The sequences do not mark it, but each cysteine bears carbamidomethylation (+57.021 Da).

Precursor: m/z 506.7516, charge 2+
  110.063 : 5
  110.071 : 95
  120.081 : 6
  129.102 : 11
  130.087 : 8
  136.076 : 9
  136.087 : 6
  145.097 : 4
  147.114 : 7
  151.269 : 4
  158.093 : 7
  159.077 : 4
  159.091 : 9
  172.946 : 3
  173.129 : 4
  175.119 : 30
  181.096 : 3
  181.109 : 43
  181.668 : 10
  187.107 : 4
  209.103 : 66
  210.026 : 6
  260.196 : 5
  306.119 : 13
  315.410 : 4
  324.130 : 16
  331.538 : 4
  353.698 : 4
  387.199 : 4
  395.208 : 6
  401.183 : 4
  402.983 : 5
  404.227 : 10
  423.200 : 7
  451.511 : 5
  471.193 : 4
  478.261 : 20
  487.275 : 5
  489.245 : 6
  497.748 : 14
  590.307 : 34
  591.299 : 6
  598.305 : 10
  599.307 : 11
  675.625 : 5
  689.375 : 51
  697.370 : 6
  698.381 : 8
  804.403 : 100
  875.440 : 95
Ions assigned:
* 175.119 = y1
* 404.227 = y4
* 590.307 = y5
* 689.375 = y6
* 804.403 = y7
* 875.440 = y8
* 209.103 = b2
* 324.130 = b3
* 423.200 = b4
* 158.093 = y1-NH3
* 387.199 = y4-NH3
* 306.119 = b3-H2O
* 181.109 = a2
* 395.208 = a4
* 497.748 = parent-H2O++
* 159.077 = int(SA)
* 401.183 = int(DVW)
* 110.071 = imm. H
* 159.091 = imm. W
Top hit: HADVWSAAR
Estimated confidence: high, 99%
Chemical formula: C44H65N15O13
Monoisotopic mass: 1011.4886 Da
Precursor error: +0.0 ppm
Explained intensity: 76%
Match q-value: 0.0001
Protein: Cytochrome P450 130 (cyp130, P9WPN5)
Protein positions: 52-60

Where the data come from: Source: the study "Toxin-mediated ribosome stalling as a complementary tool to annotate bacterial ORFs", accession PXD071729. Sample: Mycobacterium tuberculosis H37Rv. Peptides were generated by digestion with trypsin. The peptides were measured on Orbitrap Eclipse.